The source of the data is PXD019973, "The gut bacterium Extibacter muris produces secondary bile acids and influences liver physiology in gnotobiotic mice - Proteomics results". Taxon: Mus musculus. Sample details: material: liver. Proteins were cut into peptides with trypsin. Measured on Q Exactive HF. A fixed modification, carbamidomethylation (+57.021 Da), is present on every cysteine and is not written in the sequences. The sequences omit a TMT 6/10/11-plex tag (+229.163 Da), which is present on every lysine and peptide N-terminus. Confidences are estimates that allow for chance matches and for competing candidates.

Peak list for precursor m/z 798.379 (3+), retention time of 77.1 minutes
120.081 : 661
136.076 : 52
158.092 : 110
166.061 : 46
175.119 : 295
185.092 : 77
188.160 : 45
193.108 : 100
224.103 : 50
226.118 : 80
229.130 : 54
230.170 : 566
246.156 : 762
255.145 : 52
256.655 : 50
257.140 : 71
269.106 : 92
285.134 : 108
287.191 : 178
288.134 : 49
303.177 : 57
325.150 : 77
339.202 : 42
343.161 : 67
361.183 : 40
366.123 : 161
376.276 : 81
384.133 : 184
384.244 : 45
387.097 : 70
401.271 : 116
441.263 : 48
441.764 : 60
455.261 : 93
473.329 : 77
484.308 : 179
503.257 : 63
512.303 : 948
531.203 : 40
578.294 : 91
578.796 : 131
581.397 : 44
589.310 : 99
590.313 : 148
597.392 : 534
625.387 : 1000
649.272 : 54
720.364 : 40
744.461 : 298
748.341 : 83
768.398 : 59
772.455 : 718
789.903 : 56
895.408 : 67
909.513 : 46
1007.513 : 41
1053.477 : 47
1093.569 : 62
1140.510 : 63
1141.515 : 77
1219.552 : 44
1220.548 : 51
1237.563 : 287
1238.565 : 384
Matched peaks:
| m/z | ion |
|---|---|
| 175.119 | y1 +R |
| 246.156 | y2 +A |
| 361.183 | y3 +D |
| 649.272 | y5 +QC |
| 748.341 | y6 +V |
| 895.408 | y7 +F |
| 1053.477 | y9 +GT |
| 1140.510 | y10 +S |
| 1237.563 | y11 +P |
| 287.191 | b1 +G |
| 384.244 | b2 +P |
| 512.303 | b3 +Q |
| 625.387 | b4 +L |
| 772.455 | b5 +F |
| 909.513 | b6 +H |
| 455.261 | b6²⁺ |
| 578.294 | b8²⁺ +MD |
| 158.092 | y1-NH3 |
| 229.130 | y2-NH3 |
| 1219.552 | y11-H2O |
| 484.308 | a3 |
| 597.392 | a4 |
| 744.461 | a5 |
| 185.092 | internal PS |
| 226.118 | internal PQ |
| 257.140 | internal FH-CO |
| 269.106 | internal HM |
| 285.134 | internal FH |
| 339.202 | internal PQL |
| 343.161 | internal PSGT |
| 384.133 | internal HMD |
| 531.203 | internal FHMD |
| 120.081 | immonium F |
| 230.170 | whole tag |
| 578.796 | b8²⁺ M+1 |
| 1141.515 | y10 M+1 |
| 1220.548 | y11-H2O M+1 |
| 1238.565 | y11 M+1 |
Leading candidate: GPQLFHMDPSGTFVQCDAR isolated at M+1
Probability: 70%
Next best: none of these (prob. 30%)